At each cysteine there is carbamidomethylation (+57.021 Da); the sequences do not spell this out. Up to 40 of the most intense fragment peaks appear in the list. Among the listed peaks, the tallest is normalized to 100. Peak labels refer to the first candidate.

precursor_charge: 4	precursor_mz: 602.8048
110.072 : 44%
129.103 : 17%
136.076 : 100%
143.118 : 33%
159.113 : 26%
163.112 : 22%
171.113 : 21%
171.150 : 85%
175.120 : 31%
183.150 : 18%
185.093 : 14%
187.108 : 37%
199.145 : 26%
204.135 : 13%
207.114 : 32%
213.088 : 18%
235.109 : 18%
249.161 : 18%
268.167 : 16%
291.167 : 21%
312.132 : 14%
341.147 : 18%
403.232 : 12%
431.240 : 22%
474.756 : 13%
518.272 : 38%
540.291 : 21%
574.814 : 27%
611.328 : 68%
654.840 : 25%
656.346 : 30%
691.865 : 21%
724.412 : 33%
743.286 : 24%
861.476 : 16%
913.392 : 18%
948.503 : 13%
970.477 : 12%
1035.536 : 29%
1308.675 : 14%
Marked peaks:
- y1, 175.120
- y3, 403.232
- y4, 540.291
- y5, 611.328
- y6, 724.412
- y7, 861.476
- y7^2+, 431.240
- y8, 948.503
- y8^2+, 474.756
- y9, 1035.536
- y9^2+, 518.272
- y10^2+, 574.814
- y11^2+, 656.346
- y12^2+, 691.865
- b2, 213.088
- b7, 743.286
- b9, 913.392
- a2, 185.093
- int GL-CO, 143.118
- int GL, 171.113
- int AY-CO, 207.114
- int AY, 235.109
- int SSH, 312.132
- int PDQ, 341.147
- imm H, 110.072
- imm Y, 136.076
Interpretation: DPDQTEGLGLAYLSSHIAHVER
Est. probability: 0.99
Lower-ranked matches: none in contention
Formula: C104H162N30O36
Calculated monoisotopic mass: 2407.1768 Da
Mass error: +5.5 ppm
Share of listed intensity explained: 67%
Cleavages seen: 14 of 21
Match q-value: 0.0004

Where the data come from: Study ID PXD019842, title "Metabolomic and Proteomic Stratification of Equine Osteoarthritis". The biological material was derived from Equus caballus. Conditions of this sample: material: synovial fluid; extract: native (no depletion). Enzyme used for proteolysis: trypsin. Spectra were acquired on Q Exactive.